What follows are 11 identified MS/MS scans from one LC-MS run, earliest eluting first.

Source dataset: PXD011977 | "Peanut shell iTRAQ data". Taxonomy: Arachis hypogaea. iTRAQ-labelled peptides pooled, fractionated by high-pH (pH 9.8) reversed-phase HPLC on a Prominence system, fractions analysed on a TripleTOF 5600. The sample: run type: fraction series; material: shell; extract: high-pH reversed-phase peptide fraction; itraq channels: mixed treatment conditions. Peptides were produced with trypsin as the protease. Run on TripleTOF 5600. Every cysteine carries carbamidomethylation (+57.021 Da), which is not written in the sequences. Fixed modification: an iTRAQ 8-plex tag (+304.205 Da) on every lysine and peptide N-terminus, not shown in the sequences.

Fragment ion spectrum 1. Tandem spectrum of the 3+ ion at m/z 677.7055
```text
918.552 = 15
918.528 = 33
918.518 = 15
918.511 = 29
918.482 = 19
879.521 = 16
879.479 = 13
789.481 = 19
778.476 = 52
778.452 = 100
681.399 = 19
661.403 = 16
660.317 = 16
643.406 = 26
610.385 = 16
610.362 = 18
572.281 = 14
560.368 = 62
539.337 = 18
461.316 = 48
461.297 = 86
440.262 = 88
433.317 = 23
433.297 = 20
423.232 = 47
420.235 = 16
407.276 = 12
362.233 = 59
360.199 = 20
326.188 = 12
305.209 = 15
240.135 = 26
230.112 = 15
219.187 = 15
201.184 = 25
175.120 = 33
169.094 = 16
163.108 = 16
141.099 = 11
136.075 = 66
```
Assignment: GVVTQEYATPAAVPPAR - 0.99
Cleavages seen: 12 of 16; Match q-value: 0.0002; Protein match: Bet v I/Major latex protein domain-containing protein (Ahy_B04g070186, A0A444ZFJ7); Precursor neutral mass: 2030.095 Da
Assignments: 778.45 [y8], 440.26 [y4], 461.30 [b2], 136.08 [Imm-Y], 560.37 [b3], 362.23 [b1], 423.23 [y4-NH3], 175.12 [y1], 643.41 [b4-H2O], 240.14 [int(PAA)], 681.40 [y7], 789.48 [b5], 539.34 [y5], 610.36 [y6], 879.52 [y9], 230.11 [int(TQ)], 918.52 [b6], 326.19 [y3-NH3]

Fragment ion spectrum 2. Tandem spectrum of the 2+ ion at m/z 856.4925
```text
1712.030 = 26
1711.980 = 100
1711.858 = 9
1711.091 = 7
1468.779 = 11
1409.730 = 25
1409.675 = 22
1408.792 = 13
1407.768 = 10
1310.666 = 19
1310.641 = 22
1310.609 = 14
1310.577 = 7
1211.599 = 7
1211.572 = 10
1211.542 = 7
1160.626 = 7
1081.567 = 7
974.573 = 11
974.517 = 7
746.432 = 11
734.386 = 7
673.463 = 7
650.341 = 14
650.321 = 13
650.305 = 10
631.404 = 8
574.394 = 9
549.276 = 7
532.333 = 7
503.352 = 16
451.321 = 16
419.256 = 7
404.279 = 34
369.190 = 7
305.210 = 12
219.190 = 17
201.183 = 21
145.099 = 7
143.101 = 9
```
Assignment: NLVDEVWTK - 0.90
Cleavages seen: 6 of 8; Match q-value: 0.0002; Protein match: Xaa-Pro aminopeptidase P (Ahy_B05g079414, A0A444Z9S5); Precursor neutral mass: 1710.970 Da
Assignments: 1711.98 [p], 451.32 [y1], 305.21 [cleaved tag], 746.43 [b4], 631.40 [b3], 532.33 [b2], 1081.57 [y6], 1160.63 [b7], 419.26 [b1]
Looks chimeric with: VVAVEFDTYPNR (2+), giving 549.28 [y4], 650.32 [y5], 1211.57 [y10], 1310.64 [y11]

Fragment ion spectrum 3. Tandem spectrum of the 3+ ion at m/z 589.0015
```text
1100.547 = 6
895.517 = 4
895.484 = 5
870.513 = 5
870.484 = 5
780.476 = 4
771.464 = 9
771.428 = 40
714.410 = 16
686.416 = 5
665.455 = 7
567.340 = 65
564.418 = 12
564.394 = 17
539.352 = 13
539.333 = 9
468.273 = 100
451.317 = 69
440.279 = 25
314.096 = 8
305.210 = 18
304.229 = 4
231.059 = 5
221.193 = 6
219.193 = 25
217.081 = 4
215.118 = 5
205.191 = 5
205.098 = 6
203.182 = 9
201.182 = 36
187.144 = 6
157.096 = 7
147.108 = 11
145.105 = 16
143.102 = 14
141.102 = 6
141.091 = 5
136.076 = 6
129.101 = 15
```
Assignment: YVFGVDDTLK - 0.99
Cleavages seen: 9 of 9; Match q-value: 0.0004; Precursor neutral mass: 1763.983 Da
Assignments: 468.27 [b1], 451.32 [y1], 567.34 [b2], 771.43 [b4], 440.28 [a1], 305.21 [cleaved tag], 564.39 [y2], 714.41 [b3], 129.10 [int(GV-CO)], 539.35 [a2], 157.10 [int(GV)], 665.46 [y3], 136.08 [Imm-Y], 1100.55 [b7], 205.10 [int(FG)], 231.06 [int(DD)], 686.42 [a3], 870.51 [b5], 780.48 [y4], 895.52 [y5], 217.08 [int(DT)]

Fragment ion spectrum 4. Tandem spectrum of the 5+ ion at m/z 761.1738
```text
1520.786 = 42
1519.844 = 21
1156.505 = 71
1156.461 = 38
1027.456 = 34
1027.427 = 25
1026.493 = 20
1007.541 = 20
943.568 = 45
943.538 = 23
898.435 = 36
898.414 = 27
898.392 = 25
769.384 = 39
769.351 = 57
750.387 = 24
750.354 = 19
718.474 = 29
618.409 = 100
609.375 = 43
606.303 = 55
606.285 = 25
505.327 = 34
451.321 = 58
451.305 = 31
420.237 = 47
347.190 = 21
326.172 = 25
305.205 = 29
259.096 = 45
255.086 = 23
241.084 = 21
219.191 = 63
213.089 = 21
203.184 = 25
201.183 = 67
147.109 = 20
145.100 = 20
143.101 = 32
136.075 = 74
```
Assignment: DEGYEEELLDYEEEDEKAPDSVGTK - 0.90
Cleavages seen: 7 of 24; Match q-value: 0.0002; Protein match: Helicase ATP-binding domain-containing protein (Ahy_B06g085559, A0A444YUY3); Precursor neutral mass: 3800.833 Da
Assignments: 136.08 [Imm-Y], 1156.51 [b7], 451.32 [y1], 606.30 [b3], 420.24 [b1], 609.38 [y3], 1027.46 [b6], 898.41 [b5]

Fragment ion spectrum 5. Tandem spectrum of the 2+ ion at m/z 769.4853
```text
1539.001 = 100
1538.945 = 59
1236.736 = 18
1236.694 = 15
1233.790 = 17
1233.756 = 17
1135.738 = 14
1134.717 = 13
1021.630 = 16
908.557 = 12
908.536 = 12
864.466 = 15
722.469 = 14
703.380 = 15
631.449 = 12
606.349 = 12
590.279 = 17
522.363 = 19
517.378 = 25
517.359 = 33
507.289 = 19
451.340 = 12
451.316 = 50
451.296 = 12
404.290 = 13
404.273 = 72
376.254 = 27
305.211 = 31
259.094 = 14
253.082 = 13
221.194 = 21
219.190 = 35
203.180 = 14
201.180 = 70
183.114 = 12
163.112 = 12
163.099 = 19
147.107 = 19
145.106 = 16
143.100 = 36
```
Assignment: VIIWTVAK - 0.90
Cleavages seen: 5 of 7; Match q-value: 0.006; Protein match: Phosphatidate cytidylyltransferase (Ahy_A07g031246, A0A445C3C3); Precursor neutral mass: 1536.956 Da
Assignments: 451.32 [y1], 517.36 [b2], 305.21 [cleaved tag], 1021.63 [y6], 722.47 [y4], 1134.72 [y7], 908.56 [y5]

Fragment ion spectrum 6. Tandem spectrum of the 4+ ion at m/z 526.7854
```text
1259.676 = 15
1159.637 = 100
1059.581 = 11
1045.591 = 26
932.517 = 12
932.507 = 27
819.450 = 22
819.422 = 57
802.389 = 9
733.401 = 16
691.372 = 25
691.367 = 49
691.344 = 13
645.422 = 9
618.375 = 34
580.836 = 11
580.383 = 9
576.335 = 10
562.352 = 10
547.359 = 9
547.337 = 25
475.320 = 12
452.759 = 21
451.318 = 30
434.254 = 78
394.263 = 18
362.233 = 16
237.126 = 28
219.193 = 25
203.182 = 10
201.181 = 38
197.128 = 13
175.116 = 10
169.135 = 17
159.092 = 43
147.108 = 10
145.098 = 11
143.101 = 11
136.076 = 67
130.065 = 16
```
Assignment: EIAPVMTEYWEK - 0.90
Cleavages seen: 4 of 11; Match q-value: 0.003; Precursor neutral mass: 2103.112 Da
Assignments: 434.25 [b1], 136.08 [Imm-Y], 159.09 [Imm-W], 618.38 [b3], 451.32 [y1], 547.34 [b2], 562.35 [y2-H2O]

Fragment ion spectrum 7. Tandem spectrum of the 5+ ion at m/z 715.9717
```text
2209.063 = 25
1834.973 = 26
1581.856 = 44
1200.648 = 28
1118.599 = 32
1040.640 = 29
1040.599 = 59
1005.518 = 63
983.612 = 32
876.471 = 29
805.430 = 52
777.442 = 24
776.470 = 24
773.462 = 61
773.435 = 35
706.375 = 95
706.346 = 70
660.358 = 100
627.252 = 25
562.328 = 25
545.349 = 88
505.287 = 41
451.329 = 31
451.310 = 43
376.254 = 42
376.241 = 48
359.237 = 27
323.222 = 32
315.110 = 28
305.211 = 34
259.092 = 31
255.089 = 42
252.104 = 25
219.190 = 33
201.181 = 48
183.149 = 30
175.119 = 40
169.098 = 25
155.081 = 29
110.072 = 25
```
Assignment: AESNVAELVIHNPGVEEDPACGPLIDSVALR - 0.99
Cleavages seen: 16 of 30; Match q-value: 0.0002; Precursor neutral mass: 3574.822 Da
Assignments: 660.36 [y6], 706.38 [b4], 545.35 [y5], 1005.52 [b7], 773.46 [y7], 1040.60 [y10], 805.43 [b5], 1581.86 [b12], 376.25 [b1], 505.29 [b2], 175.12 [y1], 305.21 [cleaved tag], 1118.60 [b8], 259.09 [int(EE)], 876.47 [b6], 155.08 [int(PG)], 1200.65 [y11], 315.11 [int(CGP)], 359.24 [y3], 1834.97 [b15], 110.07 [Imm-H], 169.10 [int(PA)], 777.44 [a5]

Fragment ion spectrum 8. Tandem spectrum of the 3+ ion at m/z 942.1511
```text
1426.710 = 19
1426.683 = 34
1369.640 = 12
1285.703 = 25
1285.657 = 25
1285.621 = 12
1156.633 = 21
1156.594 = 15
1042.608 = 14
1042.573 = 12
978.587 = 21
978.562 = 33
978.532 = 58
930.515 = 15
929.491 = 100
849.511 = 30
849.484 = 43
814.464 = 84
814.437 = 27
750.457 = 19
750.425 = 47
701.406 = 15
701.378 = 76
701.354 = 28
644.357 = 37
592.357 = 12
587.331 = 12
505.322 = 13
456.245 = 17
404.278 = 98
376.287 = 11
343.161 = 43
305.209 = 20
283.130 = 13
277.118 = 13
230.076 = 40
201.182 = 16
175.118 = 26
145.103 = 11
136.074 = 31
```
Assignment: VTSTGVEFEDGIENIDIGGPAMIR - 0.99
Cleavages seen: 16 of 23; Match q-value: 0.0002; Precursor neutral mass: 2823.431 Da
Assignments: 929.49 [y9], 404.28 [b1], 814.46 [y8], 701.38 [y7], 978.53 [b7], 750.43 [b5], 343.16 [int(NID)], 644.36 [y6], 849.51 [b6], 175.12 [y1], 1285.66 [y12], 1156.63 [y11], 1426.71 [b11], 456.25 [y9-H2O^2+], 277.12 [int(EF)], 505.32 [b2], 587.33 [y5], 592.36 [b3], 1042.57 [y10], 376.29 [a1]

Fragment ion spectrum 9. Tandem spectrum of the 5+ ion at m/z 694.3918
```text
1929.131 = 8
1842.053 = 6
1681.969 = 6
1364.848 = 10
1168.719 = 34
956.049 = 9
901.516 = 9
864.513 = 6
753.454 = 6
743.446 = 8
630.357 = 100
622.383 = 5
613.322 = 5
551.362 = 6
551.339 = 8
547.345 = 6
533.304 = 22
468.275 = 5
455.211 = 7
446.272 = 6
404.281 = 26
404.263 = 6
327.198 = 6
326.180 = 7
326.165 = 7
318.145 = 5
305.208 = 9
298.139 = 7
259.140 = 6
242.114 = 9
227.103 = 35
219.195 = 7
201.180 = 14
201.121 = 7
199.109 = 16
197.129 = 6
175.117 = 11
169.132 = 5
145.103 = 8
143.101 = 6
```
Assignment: VFAGGKPVSFTAASLAPEVESAIPSGLTR - 0.90
Cleavages seen: 13 of 28; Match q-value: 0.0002; Precursor neutral mass: 3466.923 Da
Assignments: 630.36 [y6], 227.10 [int(PE)], 1168.72 [b6], 404.28 [b1], 533.30 [y5], 199.11 [int(PE-CO)], 175.12 [y1], 1364.85 [b8], 901.52 [y9], 242.11 [int(PSG)], 956.05 [b14-H2O^2+], 551.34 [b2], 743.45 [y7], 1929.13 [b14], 298.14 [int(APE)], 455.21 [int(PEVE)], 201.12 [int(SL)], 446.27 [y4], 1842.05 [b13], 1681.97 [b11-H2O], 259.14 [y2-NH3], 197.13 [int(PV)], 613.32 [y6-NH3], 622.38 [b3], 169.13 [int(PV-CO)]

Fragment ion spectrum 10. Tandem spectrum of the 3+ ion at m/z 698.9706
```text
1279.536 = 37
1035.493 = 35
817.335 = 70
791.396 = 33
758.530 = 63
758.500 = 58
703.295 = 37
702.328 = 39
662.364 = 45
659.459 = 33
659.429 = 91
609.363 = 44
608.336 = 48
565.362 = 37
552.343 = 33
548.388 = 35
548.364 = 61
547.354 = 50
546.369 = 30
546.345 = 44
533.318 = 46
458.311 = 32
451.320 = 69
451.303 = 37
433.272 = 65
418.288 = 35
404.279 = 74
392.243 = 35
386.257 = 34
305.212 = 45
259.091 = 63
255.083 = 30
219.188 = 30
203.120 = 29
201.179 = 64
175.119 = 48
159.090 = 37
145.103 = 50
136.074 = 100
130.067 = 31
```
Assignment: VEEEEDEDFGMSLFD - 0.90
Cleavages seen: 6 of 14; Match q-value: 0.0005; Precursor neutral mass: 2093.890 Da
Assignments: 404.28 [b1], 533.32 [b2], 305.21 [cleaved tag], 662.36 [b3], 1279.54 [b8], 1035.49 [b6], 791.40 [b4]

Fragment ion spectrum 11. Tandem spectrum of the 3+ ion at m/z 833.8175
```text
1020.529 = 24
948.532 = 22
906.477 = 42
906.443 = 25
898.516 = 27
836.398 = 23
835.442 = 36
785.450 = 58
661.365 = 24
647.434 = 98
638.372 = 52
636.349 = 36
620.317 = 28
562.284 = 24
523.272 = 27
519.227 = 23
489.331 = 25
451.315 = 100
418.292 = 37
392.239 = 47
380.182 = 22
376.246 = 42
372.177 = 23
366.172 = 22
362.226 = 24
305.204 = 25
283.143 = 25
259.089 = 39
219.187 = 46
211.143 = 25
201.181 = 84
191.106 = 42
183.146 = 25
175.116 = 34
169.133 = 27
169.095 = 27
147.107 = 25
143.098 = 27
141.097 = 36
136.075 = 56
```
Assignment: GLYFLSNLDQNIAVPVK - 0.90
Cleavages seen: 4 of 16; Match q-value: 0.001; Protein match: Omega-hydroxypalmitate O-feruloyl transferase (Ahy_B08g089022, A0A444XWG1); Precursor neutral mass: 2498.431 Da
Assignments: 451.32 [y1], 647.43 [y3], 785.45 [b4], 136.08 [Imm-Y], 638.37 [b3]